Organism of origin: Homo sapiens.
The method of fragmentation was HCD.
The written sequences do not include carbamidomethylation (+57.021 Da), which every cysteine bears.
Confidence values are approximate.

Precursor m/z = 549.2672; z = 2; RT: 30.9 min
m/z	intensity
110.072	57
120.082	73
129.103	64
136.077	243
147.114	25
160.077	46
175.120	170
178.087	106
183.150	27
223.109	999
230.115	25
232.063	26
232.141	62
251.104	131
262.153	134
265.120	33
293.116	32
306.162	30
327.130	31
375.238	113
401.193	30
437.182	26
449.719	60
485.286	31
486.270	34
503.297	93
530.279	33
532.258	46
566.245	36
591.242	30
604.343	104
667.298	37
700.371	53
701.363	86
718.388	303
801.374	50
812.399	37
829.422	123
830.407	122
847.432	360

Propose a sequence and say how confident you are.
SYENTQISR (confident)

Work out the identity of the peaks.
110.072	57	n/a
120.082	73	n/a
129.103	64	n/a
136.077	243	imm. Y
147.114	25	n/a
160.077	46	n/a
175.120	170	y1
178.087	106	n/a
183.150	27	n/a
223.109	999	a2
230.115	25	int TQ
232.063	26	n/a
232.141	62	n/a
251.104	131	b2
262.153	134	y2
265.120	33	int YE-CO
293.116	32	int YE
306.162	30	n/a
327.130	31	n/a
375.238	113	y3
401.193	30	n/a
437.182	26	n/a
449.719	60	n/a
485.286	31	y4-H2O
486.270	34	y4-NH3
503.297	93	y4
530.279	33	n/a
532.258	46	n/a
566.245	36	n/a
591.242	30	n/a
604.343	104	y5
667.298	37	n/a
700.371	53	y6-H2O
701.363	86	y6-NH3
718.388	303	y6
801.374	50	n/a
812.399	37	n/a
829.422	123	y7-H2O
830.407	122	y7-NH3
847.432	360	y7

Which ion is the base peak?
The peak at m/z 223.109 comes from a2, that is, the first 2 residues (SY), charge 1+, minus CO.

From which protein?
UDP-glucose:glycoprotein glucosyltransferase 1 (UGGT1, Q9NYU2), residues 804 to 812.

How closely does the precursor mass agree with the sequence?
We calculate m/z 549.2647, so the error is +4.5 ppm.

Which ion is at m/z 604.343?
The signal at m/z 604.343 corresponds to y5, namely the last 5 residues (TQISR), charge 1+.